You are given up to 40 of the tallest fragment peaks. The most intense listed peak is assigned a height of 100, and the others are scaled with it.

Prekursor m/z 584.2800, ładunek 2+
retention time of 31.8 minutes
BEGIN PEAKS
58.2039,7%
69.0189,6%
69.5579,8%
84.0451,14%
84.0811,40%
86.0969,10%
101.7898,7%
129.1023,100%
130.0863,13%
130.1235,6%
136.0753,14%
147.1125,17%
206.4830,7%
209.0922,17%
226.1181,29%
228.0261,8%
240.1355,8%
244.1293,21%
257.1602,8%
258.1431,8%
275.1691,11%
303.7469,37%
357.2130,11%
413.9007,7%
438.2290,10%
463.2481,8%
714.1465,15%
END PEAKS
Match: DKLEDEYQK
Confidence in the match: 0.99
PTMs: none
Formula: C50H78N12O20
Theoretical neutral mass: 1166.5455 Da
Cleavages seen: 5 of 8
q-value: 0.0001
Protein: DNA gyrase subunit A (gyrA, A0A3F3H0R1)
Position in protein: 438-446
Organism: Fructobacillus tropaeoli
Observed mass: 1166.545 Da
Order not fixed by the main ion series: D1-K2, E4-E6
What each peak is: 147.1125 [y1], 275.1691 [y2], 438.2290 [y3], 244.1293 [b2], 357.2130 [b3], 129.1023 [y1-H2O], 130.0863 [y1-NH3], 257.1602 [y2-H2O], 258.1431 [y2-NH3], 226.1181 [b2-H2O], 84.0451 [imm. E-H2O], 84.0811 [imm. K-NH3], 86.0969 [imm. L/I], 136.0753 [imm. Y]

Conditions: organism=Fructobacillus tropaeoli. Experimental condition: strain: CRL 2034; material: cell-free extract; medium: MRSf; time: 24 h growth; extract: size-exclusion chromatography selenium peak fraction, trypsin digest. The protein sample was treated with trypsin for digestion. Precursors were fragmented using HCD; instrument: Q Exactive HF.